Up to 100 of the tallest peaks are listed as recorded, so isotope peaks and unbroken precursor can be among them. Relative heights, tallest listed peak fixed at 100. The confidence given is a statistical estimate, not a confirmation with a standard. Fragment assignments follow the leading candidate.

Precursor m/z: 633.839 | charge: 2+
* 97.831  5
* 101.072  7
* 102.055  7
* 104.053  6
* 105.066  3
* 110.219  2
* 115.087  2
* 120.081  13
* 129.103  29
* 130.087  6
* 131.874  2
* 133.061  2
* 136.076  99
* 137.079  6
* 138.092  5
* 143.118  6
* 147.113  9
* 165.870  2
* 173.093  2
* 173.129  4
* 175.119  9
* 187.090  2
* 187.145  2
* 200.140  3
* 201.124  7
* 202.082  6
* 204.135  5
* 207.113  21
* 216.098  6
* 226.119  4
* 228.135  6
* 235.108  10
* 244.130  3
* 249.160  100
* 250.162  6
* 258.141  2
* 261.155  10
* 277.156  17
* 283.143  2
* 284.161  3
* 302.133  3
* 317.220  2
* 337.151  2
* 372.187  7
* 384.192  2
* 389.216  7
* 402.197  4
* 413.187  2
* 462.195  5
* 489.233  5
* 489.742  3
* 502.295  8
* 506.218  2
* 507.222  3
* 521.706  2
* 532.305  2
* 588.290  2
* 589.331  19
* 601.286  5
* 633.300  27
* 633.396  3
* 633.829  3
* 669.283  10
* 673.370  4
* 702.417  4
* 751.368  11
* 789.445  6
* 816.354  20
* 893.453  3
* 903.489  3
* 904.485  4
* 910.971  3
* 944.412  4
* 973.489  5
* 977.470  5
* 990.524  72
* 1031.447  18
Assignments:
mz,ion
101.072,Imm-Q
129.103,y(1)-H2O
130.087,y(1)-NH3
136.076,Imm-Y
137.079,Imm-Y M+1
147.113,y(1)
173.129,internal IS-CO
201.124,internal IS
202.082,internal SN
244.130,y(2)-NH3
249.160,a(2)
250.162,a(2) M+1
261.155,y(2)
277.156,b(2)
372.187,y(3)-NH3
389.216,y(3)
402.197,internal ISNS
502.295,y(4)
589.331,y(5)
702.417,y(6)
789.445,y(7)
903.489,y(8)
973.489,y(9)-NH3
990.524,y(9)
Best match: YISNSLSIQNK, probability 0.99
Mods: none | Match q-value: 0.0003 | Protein match: Uncharacterized protein (Fjoh_1439, A5FJZ9) | Position in protein: 192-202 | Neutral mass: 1265.663 Da

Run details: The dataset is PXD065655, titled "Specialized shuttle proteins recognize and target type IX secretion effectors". Derived from Flavobacterium johnsoniae. Proteolytic enzyme: trypsin. The experiment used Q Exactive Plus as its mass spectrometer. Note that fragments of known charge are reported as if singly charged.